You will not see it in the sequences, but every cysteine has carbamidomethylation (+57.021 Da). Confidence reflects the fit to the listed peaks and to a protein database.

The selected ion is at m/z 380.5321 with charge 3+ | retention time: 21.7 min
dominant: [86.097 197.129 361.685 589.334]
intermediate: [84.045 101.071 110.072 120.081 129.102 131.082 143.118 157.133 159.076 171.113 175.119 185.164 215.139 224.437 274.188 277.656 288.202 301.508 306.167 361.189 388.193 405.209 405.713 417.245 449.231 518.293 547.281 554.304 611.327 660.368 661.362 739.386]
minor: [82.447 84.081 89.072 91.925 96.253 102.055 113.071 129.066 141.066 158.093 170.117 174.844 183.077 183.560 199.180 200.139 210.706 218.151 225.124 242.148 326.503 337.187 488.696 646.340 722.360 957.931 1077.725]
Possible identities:
1. ELSAQGHELR | very high
Mods: none | Monoisotopic mass: 1138.5731 Da | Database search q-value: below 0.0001 | From protein: SDR family NAD(P)-dependent oxidoreductase (OGH68_34205, A0ABY6IIM6) | Position in protein: 102-111 | Protein's organism: Streptomyces peucetius | Residues the ladder does not order: E1-L2
Annotation: immonium L/I = 86.097; y6-17^2 = 361.685; y1 = 175.119; int. SA-28 = 131.082; immonium E-18 = 84.045; y5 = 611.327; a2 = 215.139; immonium Q = 101.071; y2 = 288.202; y6-18^2 = 361.189; immonium H = 110.072; y3 = 417.245; y7^2 = 405.713; y4 = 554.304; int. SA = 159.076; y4^2 = 277.656; y8^2 = 449.231; y5^2 = 306.167; y6 = 739.386; a1 = 102.055; b2-18 = 225.124; int. SA-18 = 141.066; y6-17 = 722.360; y1-17 = 158.093

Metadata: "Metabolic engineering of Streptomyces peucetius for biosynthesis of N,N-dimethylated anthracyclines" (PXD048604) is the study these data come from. Species sampled: Streptomyces peucetius subsp. caesius. Digestion: trypsin. Instrument used: Q Exactive HF. Fragmentation used: HCD.